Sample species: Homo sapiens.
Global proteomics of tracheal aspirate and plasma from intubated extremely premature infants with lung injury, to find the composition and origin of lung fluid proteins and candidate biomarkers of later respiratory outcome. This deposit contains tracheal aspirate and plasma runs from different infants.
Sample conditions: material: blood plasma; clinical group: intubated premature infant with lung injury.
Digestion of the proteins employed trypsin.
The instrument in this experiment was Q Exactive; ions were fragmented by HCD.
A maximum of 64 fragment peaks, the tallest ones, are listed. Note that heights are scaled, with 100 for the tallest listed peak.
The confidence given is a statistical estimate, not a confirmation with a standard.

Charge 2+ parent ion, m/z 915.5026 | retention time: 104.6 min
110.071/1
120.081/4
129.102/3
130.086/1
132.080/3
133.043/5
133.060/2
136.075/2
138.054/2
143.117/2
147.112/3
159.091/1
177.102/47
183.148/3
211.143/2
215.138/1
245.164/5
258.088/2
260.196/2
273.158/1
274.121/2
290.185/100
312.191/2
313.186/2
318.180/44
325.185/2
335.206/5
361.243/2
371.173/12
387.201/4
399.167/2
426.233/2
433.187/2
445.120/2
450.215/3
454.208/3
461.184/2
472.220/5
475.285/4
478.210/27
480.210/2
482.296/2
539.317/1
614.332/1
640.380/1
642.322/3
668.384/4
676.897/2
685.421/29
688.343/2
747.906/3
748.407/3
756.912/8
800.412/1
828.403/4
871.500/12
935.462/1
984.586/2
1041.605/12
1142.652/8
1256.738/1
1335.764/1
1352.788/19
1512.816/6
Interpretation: (cam)-FIC(cam)PLTGLWPINTLK
Reliability: 0.70
Runners-up: n/a
Annotated peaks: 147.112 [y1+] | 260.196 [y2+] | 361.243 [y3+] | 475.285 [y4+] | 685.421 [y6+] | 871.500 [y7+] | 984.586 [y8+] | 1041.605 [y9+] | 1142.652 [y10+] | 1352.788 [y12+] | 676.897 [y12++] | 1512.816 [y13+] | 756.912 [y13++] | 318.180 [b2+] | 478.210 [b3+] | 688.343 [b5+] | 129.102 [y1-H2O+] | 130.086 [y1-NH3+] | 1335.764 [y12-NH3+] | 747.906 [y13-H2O++] | 828.403 [b7-H2O+] | 177.102 [a1+] | 290.185 [a2+] | 450.215 [a3+] | 183.148 [internal PL-CO] | 211.143 [internal PL] | 215.138 [internal LT] | 258.088 [internal C(cam)P] | 274.121 [internal IC(cam)] | 312.191 [internal PLT] | 325.185 [internal PIN] | 371.173 [internal IC(cam)P] | 426.233 [internal PINT] | 472.220 [internal C(cam)PLT] | 482.296 [internal PLTGL] | 539.317 [internal PINTL] | 120.081 [imm. F] | 133.043 [imm. C(cam)] | 159.091 [imm. W] | 748.407 [y13-H2O++ isotope]